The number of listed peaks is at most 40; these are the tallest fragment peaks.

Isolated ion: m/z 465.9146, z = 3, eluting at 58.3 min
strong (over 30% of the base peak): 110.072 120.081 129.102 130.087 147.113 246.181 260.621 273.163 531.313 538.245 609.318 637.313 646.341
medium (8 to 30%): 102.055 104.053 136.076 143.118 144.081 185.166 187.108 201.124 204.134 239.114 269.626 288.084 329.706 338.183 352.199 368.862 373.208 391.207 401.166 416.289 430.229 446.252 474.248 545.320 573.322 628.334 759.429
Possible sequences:
1. RFSM(+15.99)VIDN(+0.98)GIVK (99%)
Mods: oxidation on M4 and deamidation on N8 | Molecular formula: C61H102N16O19S | Explained intensity: 70% | Taxon: Mus musculus | Measured neutral mass: 1394.722 Da | Residues whose order the peaks leave open: R1-S3, G9-I10
What each peak is:
ion	m/z
Imm-M	104.053
Imm-F	120.081
y1-H2O	129.102
y1-NH3	130.087
b2-NH3++	144.081
y1	147.113
y2	246.181
b4-H2O++	260.621
b4++	269.626
internal DN(+0.98)G	288.084
b3	391.207
internal IDN(+0.98)G	401.166
y4	416.289
b4-CH4SO	474.248
y5	531.313
b4	538.245
a5	609.318
y6-H2O	628.334
b5	637.313
y6	646.341
y7	759.429

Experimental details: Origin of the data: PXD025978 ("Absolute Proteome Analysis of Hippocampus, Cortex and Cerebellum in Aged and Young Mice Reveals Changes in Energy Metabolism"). Sampled organism(s): Mus musculus. Sample conditions: strain: C57BL/10J; extract: SDS lysate, MED FASP LysC and trypsin digest. The enzyme used for digestion was trypsin. Acquired on Q Exactive HF with HCD.